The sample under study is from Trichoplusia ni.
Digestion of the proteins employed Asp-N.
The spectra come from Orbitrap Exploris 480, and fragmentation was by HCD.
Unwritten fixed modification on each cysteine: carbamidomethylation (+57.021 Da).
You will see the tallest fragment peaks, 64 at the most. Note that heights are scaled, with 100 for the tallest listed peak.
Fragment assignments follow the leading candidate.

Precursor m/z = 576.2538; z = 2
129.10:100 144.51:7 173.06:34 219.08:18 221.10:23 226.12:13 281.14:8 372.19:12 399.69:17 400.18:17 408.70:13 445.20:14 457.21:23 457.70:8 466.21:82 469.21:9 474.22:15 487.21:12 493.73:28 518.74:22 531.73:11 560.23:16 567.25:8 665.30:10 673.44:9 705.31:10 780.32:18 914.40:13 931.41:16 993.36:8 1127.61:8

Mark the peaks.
[(221.10, "y2"), (665.30, "y6"), (780.32, "y7"), (518.74, "y10++"), (173.06, "b2"), (372.19, "b4"), (487.21, "b5"), (408.70, "b8++"), (931.41, "b9"), (466.21, "b9++"), (531.73, "b10++"), (469.21, "b5-H2O"), (399.69, "b8-H2O++"), (400.18, "b8-NH3++"), (457.21, "b9-H2O++"), (457.70, "b9-NH3++"), (567.25, "prec-H2O++"), (445.20, "int KDSN")]

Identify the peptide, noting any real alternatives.
DGAKDSNKDMA (near certain, 99%)

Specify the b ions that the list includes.
b2, b4, b5, b8, b9 and b10.

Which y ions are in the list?
y2, y6, y7 and y10.

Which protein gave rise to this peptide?
HECT-type E3 ubiquitin transferase (LOC113492745, A0A7E5VD20), residues 609 to 619.